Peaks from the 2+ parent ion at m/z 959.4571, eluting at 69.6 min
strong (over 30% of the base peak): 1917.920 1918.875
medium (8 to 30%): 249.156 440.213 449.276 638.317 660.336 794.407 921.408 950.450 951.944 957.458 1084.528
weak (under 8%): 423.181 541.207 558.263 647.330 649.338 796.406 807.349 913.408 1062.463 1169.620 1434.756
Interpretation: QMYYYLVYFNKEEK (strong)
Chemical formula: C92H128N18O25S
Monoisotopic mass: 1916.9019 Da
Precursor error: -1.2 ppm
Intensity explained: 45%
Backbone bonds with an ion: 4 of 13
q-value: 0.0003
Precursor neutral mass: 1916.900 Da
Fragment annotation:
y5+	647.330
y6+	794.407
precursor-H2O++	950.450
y7+	957.458
y9+	1169.620
precursor+	1917.920

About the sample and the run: This sample is of Flavobacterium johnsoniae origin. Sample conditions: medium: CYE medium. Protein digestion was performed with trypsin. Measurements were performed with timsTOF Pro as the instrument.